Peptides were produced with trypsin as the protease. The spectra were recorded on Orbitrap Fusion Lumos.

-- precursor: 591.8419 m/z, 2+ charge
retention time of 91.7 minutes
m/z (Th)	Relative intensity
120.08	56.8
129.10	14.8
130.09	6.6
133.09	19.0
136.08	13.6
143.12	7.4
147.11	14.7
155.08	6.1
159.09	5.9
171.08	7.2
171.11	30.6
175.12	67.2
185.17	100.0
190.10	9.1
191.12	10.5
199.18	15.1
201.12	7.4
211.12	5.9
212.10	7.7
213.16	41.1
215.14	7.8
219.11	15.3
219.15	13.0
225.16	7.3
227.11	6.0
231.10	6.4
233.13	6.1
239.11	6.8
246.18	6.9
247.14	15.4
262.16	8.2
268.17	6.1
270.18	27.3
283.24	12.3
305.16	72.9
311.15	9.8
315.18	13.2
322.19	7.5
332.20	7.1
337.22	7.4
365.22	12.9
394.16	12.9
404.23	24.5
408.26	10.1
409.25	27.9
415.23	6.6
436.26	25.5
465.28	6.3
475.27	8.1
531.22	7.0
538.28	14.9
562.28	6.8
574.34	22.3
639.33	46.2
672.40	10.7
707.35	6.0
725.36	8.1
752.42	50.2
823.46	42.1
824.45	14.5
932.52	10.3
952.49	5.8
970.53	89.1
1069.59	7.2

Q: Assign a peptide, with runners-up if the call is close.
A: LVFAITEYVK, very strong, 99%

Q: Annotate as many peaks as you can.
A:
147.11  y1
246.18  y2
409.25  y3
538.28  y4
639.33  y5
752.42  y6
823.46  y7
970.53  y8
1069.59  y9
213.16  b2
129.10  y1-H2O
130.09  y1-NH3
185.17  a2
191.12  int FA-CO
215.14  int IT
219.11  int FA
219.15  int VF-CO
231.10  int TE
247.14  int VF
332.20  int FAI
394.16  int TEY
120.08  F immonium
136.08  Y immonium

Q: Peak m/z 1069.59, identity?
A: The peak at m/z 1069.59 comes from y9, that is, the last 9 residues (VFAITEYVK), charge 1+.

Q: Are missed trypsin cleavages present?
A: There are none.

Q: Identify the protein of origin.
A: Uncharacterized protein (g.18062, A0A1B6FCF1, Cuerna arida), residues 421 to 430.